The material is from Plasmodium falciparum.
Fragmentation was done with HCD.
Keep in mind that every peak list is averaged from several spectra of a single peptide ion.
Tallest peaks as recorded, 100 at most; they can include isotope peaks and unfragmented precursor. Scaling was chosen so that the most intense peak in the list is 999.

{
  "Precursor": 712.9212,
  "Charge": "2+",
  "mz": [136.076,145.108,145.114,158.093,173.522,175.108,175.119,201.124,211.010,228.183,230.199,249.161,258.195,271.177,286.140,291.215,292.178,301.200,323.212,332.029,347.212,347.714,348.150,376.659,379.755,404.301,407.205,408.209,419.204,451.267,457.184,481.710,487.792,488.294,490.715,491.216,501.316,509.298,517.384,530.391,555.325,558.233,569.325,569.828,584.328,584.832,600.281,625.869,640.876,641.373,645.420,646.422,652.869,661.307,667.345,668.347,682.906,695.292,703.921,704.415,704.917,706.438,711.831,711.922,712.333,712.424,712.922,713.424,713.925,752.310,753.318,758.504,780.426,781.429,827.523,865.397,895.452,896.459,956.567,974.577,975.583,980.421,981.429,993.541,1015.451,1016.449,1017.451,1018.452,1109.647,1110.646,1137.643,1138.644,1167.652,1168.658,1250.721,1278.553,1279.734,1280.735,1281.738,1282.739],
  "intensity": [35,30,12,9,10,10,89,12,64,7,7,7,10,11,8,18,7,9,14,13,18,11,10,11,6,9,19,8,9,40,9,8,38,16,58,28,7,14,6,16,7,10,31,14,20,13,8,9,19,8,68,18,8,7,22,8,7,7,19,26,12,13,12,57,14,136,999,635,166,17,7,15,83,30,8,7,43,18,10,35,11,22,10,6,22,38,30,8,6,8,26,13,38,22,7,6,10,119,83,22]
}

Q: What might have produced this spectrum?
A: [iTRAQ4plex]-LK[iTRAQ4plex]DISEYIR 0.99

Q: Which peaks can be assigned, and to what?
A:
136.076 → immonium Y
145.108 → whole tag
158.093 → y1-NH3
175.119 → y1
201.124 → int. IS
230.199 → a1
258.195 → b1
271.177 → y2-NH3
379.755 → b4²⁺
451.267 → y3
487.792 → b6²⁺
488.294 → b6²⁺+i
501.316 → int. K[iTRAQ4plex]DI
530.391 → b2
569.325 → b7²⁺
569.828 → b7²⁺+i
584.328 → y8²⁺
584.832 → y8²⁺+i
625.869 → b8²⁺
645.420 → b3
646.422 → b3+i
667.345 → y5
668.347 → y5+i
703.921 → p-H2O²⁺
704.415 → p-NH3²⁺
704.917 → p-NH3²⁺+i
712.922 → p²⁺
713.424 → p²⁺+i
713.925 → p²⁺+2i
758.504 → b4
780.426 → y6
781.429 → y6+i
827.523 → b5-H2O
895.452 → y7
896.459 → y7+i
956.567 → b6-H2O
974.577 → b6
975.583 → b6+i
1109.647 → a7
1110.646 → a7+i
1137.643 → b7
1138.644 → b7+i
1167.652 → y8
1168.658 → y8+i
1250.721 → b8

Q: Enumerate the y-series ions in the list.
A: y1, y3, y5, y6, y7 and y8.

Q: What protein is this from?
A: Surface protein P113 (P113, Q8ILP3), residues 169 to 177.

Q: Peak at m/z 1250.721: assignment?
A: The m/z 1250.721 peak is b8, meaning the first 8 residues (LKDISEYI), charge 1+.